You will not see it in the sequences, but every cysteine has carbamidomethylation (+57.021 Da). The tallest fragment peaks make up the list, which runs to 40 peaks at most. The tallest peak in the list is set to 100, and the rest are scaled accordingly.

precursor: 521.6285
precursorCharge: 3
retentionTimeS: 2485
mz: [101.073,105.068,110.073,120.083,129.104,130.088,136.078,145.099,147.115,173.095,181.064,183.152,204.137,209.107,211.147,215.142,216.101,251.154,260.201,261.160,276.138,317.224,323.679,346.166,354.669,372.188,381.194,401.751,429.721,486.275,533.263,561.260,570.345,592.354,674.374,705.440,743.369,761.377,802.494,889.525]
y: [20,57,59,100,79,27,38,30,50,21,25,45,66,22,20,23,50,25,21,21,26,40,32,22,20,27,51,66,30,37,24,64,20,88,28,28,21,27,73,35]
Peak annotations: 147.12 [y1+]; 204.14 [y2+]; 317.22 [y3+]; 592.35 [y5+]; 705.44 [y6+]; 802.49 [y7+]; 401.75 [y7++]; 889.53 [y8+]; 570.35 [y10++]; 216.10 [b2+]; 561.26 [b5+]; 761.38 [b7+]; 381.19 [b7++]; 429.72 [b8++]; 129.10 [y1-H2O+]; 130.09 [y1-NH3+]; 743.37 [b7-H2O+]; 372.19 [b7-H2O++]; 533.26 [a5+]; 183.15 [internal-PI-CO]; 209.11 [internal-AH]; 211.15 [internal-PI]; 251.15 [internal-HI]; 276.14 [internal-FQ]; 346.17 [internal-AHH]; 486.28 [internal-PIFQ]; 101.07 [Q immonium]; 110.07 [H immonium]; 120.08 [F immonium]
Call: SQAHHISPIFQIGK - 99%
Modifications: none; Monoisotopic mass: 1561.8365 Da; Precursor error: +17.4 ppm; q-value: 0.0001; Protein: 50S RNA-binding protein (yqeI, A0A1D2LFP2); Protein positions: 12-25; Taxon: Brochothrix thermosphacta; Residues whose order the peaks leave open: S1-Q2, A3-H4, F10-Q11

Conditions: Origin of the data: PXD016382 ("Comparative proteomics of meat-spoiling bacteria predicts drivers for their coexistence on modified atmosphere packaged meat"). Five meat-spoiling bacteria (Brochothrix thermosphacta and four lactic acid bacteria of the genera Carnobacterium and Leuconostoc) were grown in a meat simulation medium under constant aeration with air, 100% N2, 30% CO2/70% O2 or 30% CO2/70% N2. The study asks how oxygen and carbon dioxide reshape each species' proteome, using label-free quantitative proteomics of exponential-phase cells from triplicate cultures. Protease for the digest: trypsin. The instrument was Q Exactive HF-X, and the fragmentation method was HCD.